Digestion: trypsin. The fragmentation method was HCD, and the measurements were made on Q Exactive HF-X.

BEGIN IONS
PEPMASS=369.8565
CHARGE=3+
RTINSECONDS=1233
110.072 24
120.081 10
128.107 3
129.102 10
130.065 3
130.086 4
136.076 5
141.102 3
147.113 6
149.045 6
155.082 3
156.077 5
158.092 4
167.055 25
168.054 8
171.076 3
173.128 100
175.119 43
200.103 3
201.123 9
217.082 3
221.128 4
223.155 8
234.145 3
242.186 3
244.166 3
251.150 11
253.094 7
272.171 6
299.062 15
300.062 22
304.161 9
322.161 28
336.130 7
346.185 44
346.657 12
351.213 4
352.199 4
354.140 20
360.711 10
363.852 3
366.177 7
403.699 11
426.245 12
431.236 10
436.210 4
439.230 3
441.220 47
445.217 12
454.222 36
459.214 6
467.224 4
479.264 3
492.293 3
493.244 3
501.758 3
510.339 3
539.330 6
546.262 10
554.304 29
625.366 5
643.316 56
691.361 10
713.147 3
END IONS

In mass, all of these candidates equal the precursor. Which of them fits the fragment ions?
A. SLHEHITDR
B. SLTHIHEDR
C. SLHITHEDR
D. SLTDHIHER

Answer: D, SLTDHIHER. The b and y ions that match come to 4 for A, 6 for B, 4 for C and 10 for D.

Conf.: secure
Fragment assignments:
175.12  y1 +R
304.16  y2 +E
441.22  y3 +H
554.30  y4 +I
691.36  y5 +H
346.19  y5²⁺
403.70  y6²⁺ +D
454.22  y7²⁺ +T
201.12  b2 +SL
467.22  b8²⁺
158.09  y1-NH3
445.22  y7-H2O²⁺
501.76  y8-H2O²⁺
173.13  a2
363.85  prec-H2O³⁺
217.08  internal TD
223.16  internal HI-CO
251.15  internal HI
253.09  internal DH
336.13  internal TDH-H2O
354.14  internal TDH
366.18  internal DHI
110.07  immonium H